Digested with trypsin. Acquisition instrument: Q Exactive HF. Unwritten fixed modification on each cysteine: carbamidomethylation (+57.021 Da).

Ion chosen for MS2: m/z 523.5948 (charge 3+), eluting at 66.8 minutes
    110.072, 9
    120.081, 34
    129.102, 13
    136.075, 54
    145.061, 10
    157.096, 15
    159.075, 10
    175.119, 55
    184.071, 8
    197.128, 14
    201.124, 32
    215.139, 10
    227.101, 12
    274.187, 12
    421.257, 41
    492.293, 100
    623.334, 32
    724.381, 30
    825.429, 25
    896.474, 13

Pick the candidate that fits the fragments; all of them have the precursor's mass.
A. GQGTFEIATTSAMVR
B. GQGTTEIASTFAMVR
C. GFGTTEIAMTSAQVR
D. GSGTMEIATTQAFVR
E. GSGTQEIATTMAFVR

Result: E, GSGTQEIATTMAFVR. The b and y ions that match come to 2 for A, 4 for B, 2 for C, 5 for D and 9 for E.

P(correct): 99%
Assignments:
y1 +R 175.119
y2 +V 274.187
y3 +F 421.257
y4 +A 492.293
y5 +M 623.334
y6 +T 724.381
y7 +T 825.429
y8 +A 896.474
b2 +GS 145.061
b3-H2O 184.071
int(GT) 159.075
F immonium 120.081